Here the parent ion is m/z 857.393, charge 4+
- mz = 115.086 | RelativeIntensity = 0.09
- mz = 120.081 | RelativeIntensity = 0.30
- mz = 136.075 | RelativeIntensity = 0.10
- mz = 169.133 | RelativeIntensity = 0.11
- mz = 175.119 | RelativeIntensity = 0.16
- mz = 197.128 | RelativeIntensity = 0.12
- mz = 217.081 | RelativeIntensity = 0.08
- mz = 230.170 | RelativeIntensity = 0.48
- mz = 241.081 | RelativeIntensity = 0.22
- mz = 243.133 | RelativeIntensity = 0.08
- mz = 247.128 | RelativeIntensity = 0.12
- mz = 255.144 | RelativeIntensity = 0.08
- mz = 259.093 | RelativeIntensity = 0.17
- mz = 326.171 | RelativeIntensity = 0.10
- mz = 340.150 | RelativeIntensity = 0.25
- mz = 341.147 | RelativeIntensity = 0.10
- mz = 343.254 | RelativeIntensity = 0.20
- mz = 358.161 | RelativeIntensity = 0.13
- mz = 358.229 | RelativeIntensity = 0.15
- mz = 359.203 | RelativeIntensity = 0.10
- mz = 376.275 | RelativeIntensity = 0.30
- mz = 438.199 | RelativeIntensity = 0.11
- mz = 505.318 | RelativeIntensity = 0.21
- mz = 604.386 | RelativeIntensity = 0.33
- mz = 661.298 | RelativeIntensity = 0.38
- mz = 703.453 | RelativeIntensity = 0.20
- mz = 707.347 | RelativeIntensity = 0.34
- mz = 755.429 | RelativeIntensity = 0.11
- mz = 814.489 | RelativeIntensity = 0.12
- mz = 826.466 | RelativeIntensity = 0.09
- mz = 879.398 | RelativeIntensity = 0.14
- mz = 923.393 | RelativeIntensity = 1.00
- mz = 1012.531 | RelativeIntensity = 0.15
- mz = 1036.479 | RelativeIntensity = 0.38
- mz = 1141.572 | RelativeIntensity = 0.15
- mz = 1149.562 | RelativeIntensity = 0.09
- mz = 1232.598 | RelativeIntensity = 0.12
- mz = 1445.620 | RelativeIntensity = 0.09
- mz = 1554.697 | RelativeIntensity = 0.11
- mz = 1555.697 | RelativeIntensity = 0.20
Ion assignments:
  923.393 b6
  230.170 intact tag
  661.298 b4
  1036.479 b7
  707.347 y6
  120.081 imm F
  175.119 y1
  879.398 y8
  1232.598 b9-H2O
  438.199 NEPP internal
  359.203 y3
  341.147 NEP internal
  1149.562 b8
  1445.620 y13
  255.144 y2-NH3
  217.081 SE internal
Candidate peptides:
  [TMT6plex]-DNSDFDLLTVSETANEPPQDEGN[Deamidated]SFNSPR at M+1, probability 85%
Modifications: a TMT 6/10/11-plex tag on the N-terminus and deamidation on N23 | Molecular formula: C141[13C]4H218N37[15N]O58 | Measured neutral mass: 3425.543 Da (M+1 peak)

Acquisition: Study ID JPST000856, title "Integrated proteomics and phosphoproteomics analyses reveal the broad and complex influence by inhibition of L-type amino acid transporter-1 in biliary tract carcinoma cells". The sample comes from Homo sapiens. Sample conditions: strain: KKU-100; material: biliary tract cancer cells; extract: whole proteome. The peptides come from proteins digested with trypsin. Instrument | Q Exactive.